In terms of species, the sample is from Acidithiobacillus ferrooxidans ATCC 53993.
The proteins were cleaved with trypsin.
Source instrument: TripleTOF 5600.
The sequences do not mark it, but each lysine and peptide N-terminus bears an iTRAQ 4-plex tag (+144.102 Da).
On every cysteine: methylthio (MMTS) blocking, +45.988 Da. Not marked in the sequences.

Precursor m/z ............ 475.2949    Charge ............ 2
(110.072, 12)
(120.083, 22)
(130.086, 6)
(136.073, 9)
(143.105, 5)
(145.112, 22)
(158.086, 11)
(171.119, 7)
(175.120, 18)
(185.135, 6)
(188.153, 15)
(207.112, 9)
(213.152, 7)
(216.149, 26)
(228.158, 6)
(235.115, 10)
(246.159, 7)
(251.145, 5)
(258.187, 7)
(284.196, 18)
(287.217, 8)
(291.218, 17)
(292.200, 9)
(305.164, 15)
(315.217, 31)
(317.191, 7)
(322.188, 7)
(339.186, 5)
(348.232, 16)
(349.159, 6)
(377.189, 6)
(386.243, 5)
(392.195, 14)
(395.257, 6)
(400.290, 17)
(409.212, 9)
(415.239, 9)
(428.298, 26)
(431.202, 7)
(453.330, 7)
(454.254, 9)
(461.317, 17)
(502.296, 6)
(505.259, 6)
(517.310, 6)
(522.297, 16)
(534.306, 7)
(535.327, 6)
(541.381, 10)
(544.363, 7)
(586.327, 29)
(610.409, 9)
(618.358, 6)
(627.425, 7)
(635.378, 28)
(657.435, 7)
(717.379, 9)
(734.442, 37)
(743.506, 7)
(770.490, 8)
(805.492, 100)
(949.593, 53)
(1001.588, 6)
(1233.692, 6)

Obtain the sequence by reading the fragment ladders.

The 2+ precursor ion, m/z 475.2949, has neutral mass 948.575 Da.

y series, read from the C-terminus, starting from water plus a proton (19.018):
y1 175.120: +156.102 = R
y2 322.188: +147.068 = F
y3 409.212: +87.024 = S
y4 522.297: +113.085 = L/I
y5 635.378: +113.081 = L/I
y6 734.442: +99.064 = V
What remains between the final y ion and the whole peptide (MH+)? 215.14 = A with the terminal +144.10

b series, read from the N-terminus, starting from a proton (1.007):
b1 216.149: +215.142 = A with the terminal +144.10
b2 315.217: +99.068 = V
b3 428.298: +113.081 = L/I
b4 541.381: +113.083 = L/I
Subtracting water and the last b ion from MH+: 390.19 = an unread stretch

Peptide: AVLLSFR | calculated mass: 948.588 Da. Note that the steps do not separate L from I.

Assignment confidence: very strong
Marked peaks: imm(F) 120.083, y(1) 175.120, a(1) 188.153, b(1) 216.149, a(2) 287.217, y(2)-NH3 305.164, b(2) 315.217, y(2) 322.188, y(3)-NH3 392.195, y(3) 409.212, b(3) 428.298, y(4) 522.297, b(4) 541.381, b(5)-H2O 610.409, y(5)-NH3 618.358, y(5) 635.378, y(6) 734.442, parent 949.593